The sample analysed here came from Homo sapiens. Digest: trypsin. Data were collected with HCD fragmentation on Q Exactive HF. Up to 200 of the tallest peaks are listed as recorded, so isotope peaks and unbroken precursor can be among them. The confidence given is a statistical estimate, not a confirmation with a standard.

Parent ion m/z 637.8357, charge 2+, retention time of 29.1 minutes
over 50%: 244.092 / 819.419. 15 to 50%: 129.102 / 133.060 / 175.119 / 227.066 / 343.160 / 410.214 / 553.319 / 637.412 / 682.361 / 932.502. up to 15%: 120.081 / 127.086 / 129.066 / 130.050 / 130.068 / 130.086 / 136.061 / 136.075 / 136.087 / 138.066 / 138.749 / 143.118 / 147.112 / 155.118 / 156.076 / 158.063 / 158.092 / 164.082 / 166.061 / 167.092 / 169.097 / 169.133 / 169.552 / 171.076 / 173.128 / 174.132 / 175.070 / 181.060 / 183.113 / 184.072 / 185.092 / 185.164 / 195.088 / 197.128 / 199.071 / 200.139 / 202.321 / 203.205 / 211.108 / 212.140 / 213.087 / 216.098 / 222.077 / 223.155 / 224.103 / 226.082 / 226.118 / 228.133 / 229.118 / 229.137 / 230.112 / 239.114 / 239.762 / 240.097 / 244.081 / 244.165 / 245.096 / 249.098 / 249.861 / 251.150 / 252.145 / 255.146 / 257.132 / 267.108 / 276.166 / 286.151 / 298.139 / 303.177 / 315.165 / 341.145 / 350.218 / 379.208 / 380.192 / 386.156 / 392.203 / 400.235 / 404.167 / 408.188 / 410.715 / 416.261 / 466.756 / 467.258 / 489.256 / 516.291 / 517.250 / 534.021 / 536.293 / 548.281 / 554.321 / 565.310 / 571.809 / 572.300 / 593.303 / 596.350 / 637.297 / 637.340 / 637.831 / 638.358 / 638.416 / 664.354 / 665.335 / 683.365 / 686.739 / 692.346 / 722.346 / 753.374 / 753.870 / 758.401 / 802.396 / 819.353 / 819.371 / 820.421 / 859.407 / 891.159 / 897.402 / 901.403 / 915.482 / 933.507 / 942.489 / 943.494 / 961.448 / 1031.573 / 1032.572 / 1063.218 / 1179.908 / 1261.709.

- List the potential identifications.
  DQVLHEHIQR
Probability: 0.99

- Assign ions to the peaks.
  y1	175.119
y2	303.177
y3	416.261
y4	553.319
y5	682.361
y6	819.419
y6++	410.214
y7	932.502
y7++	466.756
y8	1031.573
y8++	516.291
b2	244.092
b3	343.160
b5	593.303
b6	722.346
b7	859.407
y1-NH3	158.092
y2-NH3	286.151
y4-NH3	536.293
y5-H2O	664.354
y5-NH3	665.335
y6-NH3	802.396
y7-NH3	915.482
y9-NH3++	571.809
b2-H2O	226.082
b2-NH3	227.066
a2	216.098
a3	315.165
a5	565.310
precursor++	637.831
QV-CO internal	200.139
LH-CO internal	223.155
QV internal	228.133
HE-CO internal	239.114
HE-H2O internal	249.098
LH internal	251.150
HE internal	267.108
VLH internal	350.218
HIQ internal	379.208
LHE internal	380.192
HEH-H2O internal	386.156
HEH internal	404.167
LHEH internal	517.250
b2 isotope	245.096
y6++ isotope	410.715
y7++ isotope	467.258
y4 isotope	554.321
y5 isotope	683.365
y6 isotope	820.421
y7 isotope	933.507
y8 isotope	1032.572

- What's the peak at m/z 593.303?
  The ion b5 gives the peak at m/z 593.303; it corresponds to the first 5 residues (DQVLH), charge 1+.

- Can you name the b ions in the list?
  b2, b3, b5, b6 and b7.